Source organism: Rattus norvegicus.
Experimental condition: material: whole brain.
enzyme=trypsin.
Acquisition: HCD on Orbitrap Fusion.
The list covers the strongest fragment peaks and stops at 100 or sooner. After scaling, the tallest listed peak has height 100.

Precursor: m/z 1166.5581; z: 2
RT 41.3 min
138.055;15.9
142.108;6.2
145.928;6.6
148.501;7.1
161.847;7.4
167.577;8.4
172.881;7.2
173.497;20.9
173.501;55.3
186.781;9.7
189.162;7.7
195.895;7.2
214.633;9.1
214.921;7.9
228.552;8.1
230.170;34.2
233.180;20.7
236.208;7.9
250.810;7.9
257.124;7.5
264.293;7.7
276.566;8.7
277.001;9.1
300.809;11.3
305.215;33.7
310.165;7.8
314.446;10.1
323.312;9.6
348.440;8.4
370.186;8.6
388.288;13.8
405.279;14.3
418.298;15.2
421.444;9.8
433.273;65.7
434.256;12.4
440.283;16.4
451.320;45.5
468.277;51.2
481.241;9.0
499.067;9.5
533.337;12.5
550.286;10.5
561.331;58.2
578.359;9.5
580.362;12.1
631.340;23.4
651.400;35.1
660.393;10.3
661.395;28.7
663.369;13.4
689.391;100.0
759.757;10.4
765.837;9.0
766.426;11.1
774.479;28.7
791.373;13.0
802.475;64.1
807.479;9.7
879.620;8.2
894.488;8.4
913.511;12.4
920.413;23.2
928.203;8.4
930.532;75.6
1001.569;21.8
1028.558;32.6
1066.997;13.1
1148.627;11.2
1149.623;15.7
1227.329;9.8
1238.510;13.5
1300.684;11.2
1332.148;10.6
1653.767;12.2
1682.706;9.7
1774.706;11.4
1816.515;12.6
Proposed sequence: (tmtpro)-YYC(cam)ESC(cam)ASLQDAEK(tmtpro)
Certainty: 99%
Precursor error: +0.4 ppm
Matched intensity: 20%
From protein: ubiquitinyl hydrolase 1 (Usp35, F1M8S4)
Organism: Rattus norvegicus
Measured neutral mass: 2331.102 Da
Assignments: 305.215 -> whole tag, 440.283 -> a1, 451.320 -> y1, 468.277 -> b1, 580.362 -> y2, 631.340 -> b2, 651.400 -> y3, 766.426 -> y4, 791.373 -> b3, 894.488 -> y5, 920.413 -> b4, 1238.510 -> b7